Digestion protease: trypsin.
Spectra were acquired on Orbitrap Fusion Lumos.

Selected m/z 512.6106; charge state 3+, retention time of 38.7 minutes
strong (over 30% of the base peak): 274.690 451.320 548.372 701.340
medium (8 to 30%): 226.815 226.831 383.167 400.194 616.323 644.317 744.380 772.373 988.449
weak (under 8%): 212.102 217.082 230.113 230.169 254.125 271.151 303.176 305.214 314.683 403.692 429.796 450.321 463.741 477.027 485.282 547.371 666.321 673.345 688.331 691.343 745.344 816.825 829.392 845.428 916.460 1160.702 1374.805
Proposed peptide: NREIMGATDPK(tmtpro)
Conf.: very strong
Modifications: a TMTpro tag on K11 | Chemical formula: C58[13C]7H111N17[15N]2O21S | Mass error: +0.1 ppm | Explained intensity: 73% | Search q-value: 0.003
What each peak is: 548.37: y2, 451.32: y1, 274.69: y2(2+), 701.34: b6, 744.38: a7, 644.32: b5, 988.45: b9, 772.37: b7, 400.19: b3, 616.32: a5, 383.17: b3-NH3, 271.15: b2, 673.35: a6, 230.11: GAT internal, 217.08: TD internal, 254.13: b2-NH3, 212.10: GAT-H2O internal, 305.21: tag ion